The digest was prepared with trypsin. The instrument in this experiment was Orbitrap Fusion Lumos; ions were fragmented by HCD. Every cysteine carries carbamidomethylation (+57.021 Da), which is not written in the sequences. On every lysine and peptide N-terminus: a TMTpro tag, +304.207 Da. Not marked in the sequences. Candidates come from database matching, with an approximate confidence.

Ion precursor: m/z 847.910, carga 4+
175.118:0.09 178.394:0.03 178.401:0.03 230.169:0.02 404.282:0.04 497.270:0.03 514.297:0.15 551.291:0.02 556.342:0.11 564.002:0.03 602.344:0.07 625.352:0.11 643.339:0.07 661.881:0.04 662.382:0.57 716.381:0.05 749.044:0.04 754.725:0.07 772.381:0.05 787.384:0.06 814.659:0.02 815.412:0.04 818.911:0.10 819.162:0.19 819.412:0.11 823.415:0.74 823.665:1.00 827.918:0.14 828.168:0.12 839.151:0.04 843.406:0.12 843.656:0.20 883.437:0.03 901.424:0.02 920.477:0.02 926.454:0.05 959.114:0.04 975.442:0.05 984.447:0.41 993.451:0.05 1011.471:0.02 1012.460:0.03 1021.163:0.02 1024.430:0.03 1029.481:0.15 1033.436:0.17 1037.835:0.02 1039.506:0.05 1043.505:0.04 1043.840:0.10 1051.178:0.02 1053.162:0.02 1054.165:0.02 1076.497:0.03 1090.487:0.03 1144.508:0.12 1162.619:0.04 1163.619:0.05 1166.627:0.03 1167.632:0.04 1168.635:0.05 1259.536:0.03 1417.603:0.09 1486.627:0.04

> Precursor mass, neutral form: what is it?
Applying (m/z − 1.00728) × 4 yields 3387.611 Da.

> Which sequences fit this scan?
VSMGKPDPLRDS(ph)GTDDQEEEPLER, very likely

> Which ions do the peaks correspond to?
- y1, 175.118
- b1, 404.282
- y4-NH3, 497.270
- y4, 514.297
- b5 2+, 556.342
- b10 3+, 564.002
- b11 3+, 602.344
- y5, 643.339
- b7 2+, 662.382
- b15 3+, 749.044
- y6, 772.381
- b16 3+, 787.384
- prec-H3PO4 4+, 823.415
- prec-H3PO4 4+ 13C, 823.665
- prec-H2O 4+, 843.406
- prec-NH3 4+, 843.656
- y7, 901.424
- b20 3+, 959.114
- y17-H3PO4 2+, 984.447
- y8-H2O, 1011.471
- y8-NH3, 1012.460
- y17-H2O 2+, 1024.430
- y8, 1029.481
- y17 2+, 1033.436
- y19-H3PO4 2+, 1090.487
- y9, 1144.508
- y10, 1259.536
- y12, 1417.603
- y13-H3PO4, 1486.627

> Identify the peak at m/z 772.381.
m/z 772.381 = y6; the last 6 residues (EEPLER), charge 1+.

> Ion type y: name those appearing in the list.
y1, y4, y5, y6, y7, y8, y9, y10, y12 and y17.

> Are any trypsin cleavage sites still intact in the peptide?
The enzyme failed to cut after R10, giving a count of 1.